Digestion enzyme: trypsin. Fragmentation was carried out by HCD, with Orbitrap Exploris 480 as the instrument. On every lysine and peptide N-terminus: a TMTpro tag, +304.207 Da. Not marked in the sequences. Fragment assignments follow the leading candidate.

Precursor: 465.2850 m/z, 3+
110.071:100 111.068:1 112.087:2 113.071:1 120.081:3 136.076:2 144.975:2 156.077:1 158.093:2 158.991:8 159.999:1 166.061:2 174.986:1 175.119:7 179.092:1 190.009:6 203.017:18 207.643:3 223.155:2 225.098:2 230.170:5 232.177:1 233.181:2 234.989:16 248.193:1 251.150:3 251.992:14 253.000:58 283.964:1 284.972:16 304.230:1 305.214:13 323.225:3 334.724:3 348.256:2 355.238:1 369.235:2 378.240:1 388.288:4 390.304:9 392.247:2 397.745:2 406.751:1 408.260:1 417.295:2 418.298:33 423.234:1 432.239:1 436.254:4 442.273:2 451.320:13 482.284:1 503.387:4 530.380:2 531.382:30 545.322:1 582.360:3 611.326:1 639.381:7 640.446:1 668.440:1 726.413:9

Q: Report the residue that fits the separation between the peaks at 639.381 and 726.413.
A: Taking the difference yields 87.032, in agreement with serine (S), residue mass 87.032.

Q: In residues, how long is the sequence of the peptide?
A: 7 residues in total.

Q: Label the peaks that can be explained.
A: {"451.320": "y1", "582.360": "y2", "639.381": "y3", "726.413": "y4", "432.239": "y5^2+", "418.298": "b1", "531.382": "b2", "668.440": "b3", "334.724": "b3^2+", "378.240": "b4^2+", "406.751": "b5^2+", "423.234": "y5-H2O^2+", "369.235": "b4-H2O^2+", "397.745": "b5-H2O^2+", "390.304": "a1", "503.387": "a2", "640.446": "a3", "223.155": "internal LH-CO", "225.098": "internal HS", "251.150": "internal LH", "110.071": "immonium H", "305.214": "cleaved tag"}

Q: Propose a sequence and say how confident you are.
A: LLHSGMK (prob. 99%)

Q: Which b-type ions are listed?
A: b1, b2, b3, b4 and b5.